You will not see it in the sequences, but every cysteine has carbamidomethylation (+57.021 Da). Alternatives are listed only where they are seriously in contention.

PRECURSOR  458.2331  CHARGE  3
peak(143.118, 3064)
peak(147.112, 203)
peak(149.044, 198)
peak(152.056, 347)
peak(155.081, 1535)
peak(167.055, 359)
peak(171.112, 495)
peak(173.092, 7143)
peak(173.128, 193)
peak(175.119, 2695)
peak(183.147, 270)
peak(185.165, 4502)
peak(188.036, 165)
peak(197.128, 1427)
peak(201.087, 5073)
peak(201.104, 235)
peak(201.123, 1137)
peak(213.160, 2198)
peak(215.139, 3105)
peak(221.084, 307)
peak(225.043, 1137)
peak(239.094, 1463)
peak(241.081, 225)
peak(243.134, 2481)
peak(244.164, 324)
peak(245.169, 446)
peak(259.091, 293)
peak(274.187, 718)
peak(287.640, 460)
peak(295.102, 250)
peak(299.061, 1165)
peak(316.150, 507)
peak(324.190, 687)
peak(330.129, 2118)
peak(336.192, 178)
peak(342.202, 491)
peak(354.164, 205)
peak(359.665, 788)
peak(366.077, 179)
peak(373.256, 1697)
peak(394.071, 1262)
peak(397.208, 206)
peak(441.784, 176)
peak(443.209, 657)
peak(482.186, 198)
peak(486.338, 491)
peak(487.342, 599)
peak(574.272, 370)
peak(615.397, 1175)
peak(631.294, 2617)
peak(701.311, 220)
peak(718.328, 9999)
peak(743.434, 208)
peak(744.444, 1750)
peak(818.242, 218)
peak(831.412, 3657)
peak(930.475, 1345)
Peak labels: y1 +R 175.119; y4 +N[+0.9840]FH 574.272; y4(2+) 287.640; y5 +G 631.294; y5(2+) 316.150; y6 +S 718.328; y6(2+) 359.665; y7 +I 831.412; y8 +V 930.475; b2 +AE 201.087; b3 +E 330.129; b4 +I 443.209; a2 173.092; int(IS-CO) 173.128; int(IV-CO) 185.165; int(IS) 201.123; int(IV) 213.160; int(EI-CO) 215.139; int(EE-H2O) 241.081; int(EI) 243.134; int(EE) 259.091; int(EIV-H2O) 324.190; int(EIV) 342.202
Proposed peptide: AEEIVISGN[+0.9840]FHR - 95%
Precursor error: -0.6 ppm | Explained intensity: 70% | Protein match: Large ribosomal subunit protein uL13 (rpl-13A, Q27389) | Species: Caenorhabditis elegans | Observed mass: 1371.677 Da

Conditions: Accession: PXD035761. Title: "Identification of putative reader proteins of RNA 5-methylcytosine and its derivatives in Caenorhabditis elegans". Sample origin: Caenorhabditis elegans. Recorded for this sample: material: whole worm lysate, RNA bait pulldown; time: gravid adult; medium: NGM plates with E. coli HB101. Protein cleavage by trypsin. The instrument in this experiment was Q Exactive. Charge deconvolution was applied to those fragments whose charge was readable.